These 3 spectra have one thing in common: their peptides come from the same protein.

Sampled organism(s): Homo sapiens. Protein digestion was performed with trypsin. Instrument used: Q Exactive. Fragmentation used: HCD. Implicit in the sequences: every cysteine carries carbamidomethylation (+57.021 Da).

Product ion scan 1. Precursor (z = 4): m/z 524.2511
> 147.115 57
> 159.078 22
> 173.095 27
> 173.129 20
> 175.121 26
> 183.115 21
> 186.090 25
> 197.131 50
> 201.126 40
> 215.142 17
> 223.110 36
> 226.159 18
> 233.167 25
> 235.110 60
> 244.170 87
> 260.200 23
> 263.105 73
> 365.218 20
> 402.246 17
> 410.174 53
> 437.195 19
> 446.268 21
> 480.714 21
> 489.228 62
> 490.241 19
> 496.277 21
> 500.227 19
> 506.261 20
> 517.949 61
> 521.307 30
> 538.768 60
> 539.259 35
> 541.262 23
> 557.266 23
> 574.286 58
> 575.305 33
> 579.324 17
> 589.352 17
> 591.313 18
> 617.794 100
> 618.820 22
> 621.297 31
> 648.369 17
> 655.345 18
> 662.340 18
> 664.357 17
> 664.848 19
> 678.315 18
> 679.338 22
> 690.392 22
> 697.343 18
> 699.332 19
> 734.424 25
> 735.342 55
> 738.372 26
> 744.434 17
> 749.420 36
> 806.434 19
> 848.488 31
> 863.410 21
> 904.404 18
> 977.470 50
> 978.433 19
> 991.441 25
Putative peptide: FDFLSSYSAVNQGHCHPK (confident)
Assignments: y1 at 147.115; y2 at 244.170; y4 at 541.262; y5 at 678.315; y6 at 735.342; y7 at 863.410; y8^2 at 489.228; y9^2 at 538.768; y10^2 at 574.286; y11^2 at 617.794; y12^2 at 699.332; b2 at 263.105; b3 at 410.174; y2-H2O at 226.159; y8-NH3^2 at 480.714; a2 at 235.110; internal NQGH at 437.195

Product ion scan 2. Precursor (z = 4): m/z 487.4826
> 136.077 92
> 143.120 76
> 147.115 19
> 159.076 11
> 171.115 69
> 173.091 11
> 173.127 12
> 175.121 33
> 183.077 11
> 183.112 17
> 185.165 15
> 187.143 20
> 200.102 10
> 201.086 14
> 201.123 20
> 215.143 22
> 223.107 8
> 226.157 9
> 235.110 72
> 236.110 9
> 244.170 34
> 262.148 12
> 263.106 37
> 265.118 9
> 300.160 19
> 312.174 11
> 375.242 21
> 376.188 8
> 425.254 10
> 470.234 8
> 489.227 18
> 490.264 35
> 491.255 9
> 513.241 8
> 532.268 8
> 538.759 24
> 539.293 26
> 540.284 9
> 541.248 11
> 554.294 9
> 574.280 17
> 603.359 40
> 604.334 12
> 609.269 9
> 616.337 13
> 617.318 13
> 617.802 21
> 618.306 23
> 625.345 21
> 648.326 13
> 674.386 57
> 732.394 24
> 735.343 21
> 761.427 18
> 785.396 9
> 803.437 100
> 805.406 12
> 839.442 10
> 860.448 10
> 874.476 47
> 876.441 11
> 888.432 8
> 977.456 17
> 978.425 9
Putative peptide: DFLSSYSAVNQGHCHPK (confident)
Assignments: y1 at 147.115; y2 at 244.170; y4 at 541.248; y6 at 735.343; y8 at 977.456; y8^2 at 489.227; y9^2 at 538.759; y10^2 at 574.280; y11^2 at 617.802; b2 at 263.106; b3 at 376.188; y2-H2O at 226.157; y11-NH3^2 at 609.269; a2 at 235.110; imm. Y at 136.077; y11^2 M+1 at 618.306

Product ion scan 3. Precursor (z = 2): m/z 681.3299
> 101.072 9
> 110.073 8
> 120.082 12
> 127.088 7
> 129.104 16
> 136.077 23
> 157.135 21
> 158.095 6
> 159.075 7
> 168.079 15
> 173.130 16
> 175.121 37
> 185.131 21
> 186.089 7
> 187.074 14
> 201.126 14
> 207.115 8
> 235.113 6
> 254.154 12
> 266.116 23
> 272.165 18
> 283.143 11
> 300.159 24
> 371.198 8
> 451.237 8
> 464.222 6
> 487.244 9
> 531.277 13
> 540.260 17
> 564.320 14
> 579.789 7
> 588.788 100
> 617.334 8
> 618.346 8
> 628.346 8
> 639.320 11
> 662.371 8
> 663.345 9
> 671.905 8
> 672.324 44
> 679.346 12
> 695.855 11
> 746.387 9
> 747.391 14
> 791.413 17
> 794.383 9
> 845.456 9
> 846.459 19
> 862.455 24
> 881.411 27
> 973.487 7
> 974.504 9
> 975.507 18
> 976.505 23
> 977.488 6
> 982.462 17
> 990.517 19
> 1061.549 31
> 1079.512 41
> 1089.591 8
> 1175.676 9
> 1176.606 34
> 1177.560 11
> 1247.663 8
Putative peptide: QGPPTSDDIFER (confident)
Assignments: y1 at 175.121; y3 at 451.237; y4 at 564.320; y5 at 679.346; y6 at 794.383; y7 at 881.411; y8 at 982.462; y9 at 1079.512; y9^2 at 540.260; y10^2 at 588.788; b2 at 186.089; b3 at 283.143; b2-H2O at 168.079; b3-NH3 at 266.116; b5-NH3 at 464.222; a1 at 101.072; a2 at 158.095; parent-H2O^2 at 672.324; imm. F at 120.082

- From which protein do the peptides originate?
  Ornithine aminotransferase, mitochondrial (OAT, P04181).

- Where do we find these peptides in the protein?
  QGPPTSDDIFER (35-46), FDFLSSYSAVNQGHCHPK (79-96), DFLSSYSAVNQGHCHPK (80-96).

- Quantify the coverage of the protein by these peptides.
  covered=30; length=439 residues; coverage=7%